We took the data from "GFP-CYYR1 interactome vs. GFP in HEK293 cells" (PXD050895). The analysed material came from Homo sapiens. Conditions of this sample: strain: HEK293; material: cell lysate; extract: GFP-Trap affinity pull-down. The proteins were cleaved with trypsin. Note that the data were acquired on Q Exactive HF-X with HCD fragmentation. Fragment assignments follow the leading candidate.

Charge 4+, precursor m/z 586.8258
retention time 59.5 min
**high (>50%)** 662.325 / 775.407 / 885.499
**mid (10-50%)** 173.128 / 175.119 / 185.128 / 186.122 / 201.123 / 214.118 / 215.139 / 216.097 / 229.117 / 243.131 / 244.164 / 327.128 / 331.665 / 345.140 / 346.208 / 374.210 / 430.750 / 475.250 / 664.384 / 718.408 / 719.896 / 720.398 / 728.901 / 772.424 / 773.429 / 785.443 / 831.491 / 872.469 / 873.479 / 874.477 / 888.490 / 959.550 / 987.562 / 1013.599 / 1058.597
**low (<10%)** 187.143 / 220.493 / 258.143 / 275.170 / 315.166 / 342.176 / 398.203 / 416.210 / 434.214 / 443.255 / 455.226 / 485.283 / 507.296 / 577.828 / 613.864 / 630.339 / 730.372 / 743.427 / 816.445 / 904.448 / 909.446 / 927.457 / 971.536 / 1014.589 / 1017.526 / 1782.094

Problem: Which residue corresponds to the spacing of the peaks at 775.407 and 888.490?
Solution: Gap: 113.083 | Match: leucine or isoleucine (L/I) | Residue mass: 113.084

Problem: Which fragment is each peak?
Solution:
mz,ion
275.170,y2 +QK
346.208,y3 +A
475.250,y4 +E
885.499,y8
443.255,y8^2+
1013.599,y9 +K
507.296,y9^2+
613.864,y11^2+ +NV
664.384,y12^2+ +T
728.901,y13^2+ +E
785.443,y14^2+ +I
434.214,b3 +YNR
662.325,b5 +LD
331.665,b5^2+
775.407,b6 +I
888.490,b7 +I
1017.526,b8 +E
258.143,y2-17
719.896,y13-18^2+
720.398,y13-17^2+
173.128,int SI-28
186.122,int NV-28
201.123,int SI
214.118,int NV
215.139,int IE-28
216.097,int TN
229.117,int LD
243.131,int IE
315.166,int TNV
327.128,int ETN-18
345.140,int ETN

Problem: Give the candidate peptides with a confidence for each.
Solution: YNRLDIIETNVKPSILEAQK (99%)

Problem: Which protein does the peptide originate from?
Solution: Elongator complex protein 1 (ELP1, O95163), residues 1099 to 1118.

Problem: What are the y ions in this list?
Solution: y2, y3, y4, y8, y9, y11, y12, y13 and y14.

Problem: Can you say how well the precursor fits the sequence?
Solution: From the calculated m/z, 586.8272, an error of -2.4 ppm follows.

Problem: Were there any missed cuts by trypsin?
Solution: Missed cleavages: 1; C-terminal to R3.